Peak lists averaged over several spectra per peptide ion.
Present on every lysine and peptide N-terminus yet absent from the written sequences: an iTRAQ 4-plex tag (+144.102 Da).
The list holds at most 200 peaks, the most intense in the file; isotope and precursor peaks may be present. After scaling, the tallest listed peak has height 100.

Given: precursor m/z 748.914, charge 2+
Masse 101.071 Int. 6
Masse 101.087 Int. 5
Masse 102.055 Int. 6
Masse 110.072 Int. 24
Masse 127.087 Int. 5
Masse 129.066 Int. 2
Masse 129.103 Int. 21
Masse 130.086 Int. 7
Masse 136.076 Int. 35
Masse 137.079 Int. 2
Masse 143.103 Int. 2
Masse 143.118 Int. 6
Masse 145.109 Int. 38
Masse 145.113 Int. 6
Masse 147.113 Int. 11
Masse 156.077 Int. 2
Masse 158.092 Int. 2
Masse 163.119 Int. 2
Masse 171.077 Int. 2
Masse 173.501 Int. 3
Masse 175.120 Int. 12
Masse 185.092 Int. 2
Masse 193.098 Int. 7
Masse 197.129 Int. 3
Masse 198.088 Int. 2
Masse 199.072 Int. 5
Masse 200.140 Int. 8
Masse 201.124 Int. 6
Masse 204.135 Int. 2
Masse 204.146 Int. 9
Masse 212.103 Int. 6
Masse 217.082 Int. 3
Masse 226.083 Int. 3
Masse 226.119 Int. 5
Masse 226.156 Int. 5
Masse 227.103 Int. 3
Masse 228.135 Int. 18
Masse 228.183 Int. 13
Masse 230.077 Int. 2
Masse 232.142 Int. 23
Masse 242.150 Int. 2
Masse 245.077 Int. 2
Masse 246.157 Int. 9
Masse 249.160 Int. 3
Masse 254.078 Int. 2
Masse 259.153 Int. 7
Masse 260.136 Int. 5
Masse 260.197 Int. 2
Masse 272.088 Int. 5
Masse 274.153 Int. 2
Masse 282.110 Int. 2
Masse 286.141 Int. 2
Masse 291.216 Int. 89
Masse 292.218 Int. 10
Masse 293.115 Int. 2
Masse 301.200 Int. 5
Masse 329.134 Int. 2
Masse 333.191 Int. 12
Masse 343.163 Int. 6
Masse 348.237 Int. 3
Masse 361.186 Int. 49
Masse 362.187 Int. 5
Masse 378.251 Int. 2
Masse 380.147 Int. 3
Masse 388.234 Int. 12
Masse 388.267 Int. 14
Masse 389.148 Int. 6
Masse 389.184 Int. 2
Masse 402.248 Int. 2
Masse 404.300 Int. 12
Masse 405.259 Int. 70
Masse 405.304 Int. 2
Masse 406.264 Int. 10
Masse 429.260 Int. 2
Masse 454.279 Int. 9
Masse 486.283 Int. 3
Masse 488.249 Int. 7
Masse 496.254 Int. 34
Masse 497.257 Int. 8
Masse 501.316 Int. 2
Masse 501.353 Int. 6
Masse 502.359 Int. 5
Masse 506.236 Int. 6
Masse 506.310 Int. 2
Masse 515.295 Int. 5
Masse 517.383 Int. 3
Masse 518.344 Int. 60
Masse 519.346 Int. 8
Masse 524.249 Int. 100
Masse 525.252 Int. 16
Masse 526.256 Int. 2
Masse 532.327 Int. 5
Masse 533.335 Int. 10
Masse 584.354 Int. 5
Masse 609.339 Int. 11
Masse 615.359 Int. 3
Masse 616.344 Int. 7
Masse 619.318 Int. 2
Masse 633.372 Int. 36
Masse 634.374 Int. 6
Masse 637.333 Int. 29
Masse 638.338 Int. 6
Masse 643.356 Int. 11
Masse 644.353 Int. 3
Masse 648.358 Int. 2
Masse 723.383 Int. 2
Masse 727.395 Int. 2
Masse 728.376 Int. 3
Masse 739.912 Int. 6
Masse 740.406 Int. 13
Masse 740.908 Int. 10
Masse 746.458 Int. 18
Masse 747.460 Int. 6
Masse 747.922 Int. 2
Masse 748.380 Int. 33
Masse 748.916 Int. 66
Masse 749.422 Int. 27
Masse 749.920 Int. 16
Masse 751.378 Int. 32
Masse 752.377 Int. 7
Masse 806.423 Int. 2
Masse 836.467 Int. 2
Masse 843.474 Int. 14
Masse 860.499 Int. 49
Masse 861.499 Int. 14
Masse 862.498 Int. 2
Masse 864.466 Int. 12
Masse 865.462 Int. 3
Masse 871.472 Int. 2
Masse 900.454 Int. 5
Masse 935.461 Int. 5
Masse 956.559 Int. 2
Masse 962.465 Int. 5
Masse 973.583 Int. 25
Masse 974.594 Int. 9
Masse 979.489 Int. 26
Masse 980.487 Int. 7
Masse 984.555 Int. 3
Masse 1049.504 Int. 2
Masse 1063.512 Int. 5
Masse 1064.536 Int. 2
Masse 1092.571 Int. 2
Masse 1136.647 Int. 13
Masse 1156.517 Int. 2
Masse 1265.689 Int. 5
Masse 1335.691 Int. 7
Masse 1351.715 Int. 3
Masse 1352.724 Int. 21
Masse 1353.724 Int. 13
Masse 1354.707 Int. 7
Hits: {"SEYINLDINK": "very high"}
Modifications: only the fixed ones; Calculated monoisotopic mass: 1495.8126 Da
Labelled peaks:
291.216 → y1
405.259 → y2
518.344 → y3
633.372 → y4
746.458 → y5
860.499 → y6
973.583 → y7
1136.647 → y8
1265.689 → y9
232.142 → b1
361.186 → b2
524.249 → b3
637.333 → b4
751.378 → b5
864.466 → b6
979.489 → b7
1092.571 → b8
388.234 → y2-17
501.316 → y3-17
615.359 → y4-18
616.344 → y4-17
843.474 → y6-17
956.559 → y7-17
506.236 → b3-18
619.318 → b4-18
962.465 → b7-17
204.146 → a1
333.191 → a2
496.254 → a3
609.339 → a4
723.383 → a5
836.467 → a6
739.912 → prec-18(2+)
740.406 → prec-17(2+)
748.916 → prec(2+)
200.140 → internal IN-28
228.135 → internal IN
293.115 → internal EY
343.163 → internal NLD
102.055 → immonium E
136.076 → immonium Y
145.109 → whole tag
137.079 → immonium Y 13C
292.218 → y1 13C
362.187 → b2 13C
406.264 → y2 13C
497.257 → a3 13C
519.346 → y3 13C
525.252 → b3 13C
526.256 → b3 13C2
634.374 → y4 13C
638.338 → b4 13C
740.908 → prec-17(2+) 13C
747.460 → y5 13C
749.422 → prec(2+) 13C
749.920 → prec(2+) 13C2
752.377 → b5 13C
861.499 → y6 13C
862.498 → y6 13C2
865.462 → b6 13C
974.594 → y7 13C
980.487 → b7 13C

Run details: Biological source: Plasmodium falciparum. The peptide ions were fragmented by HCD.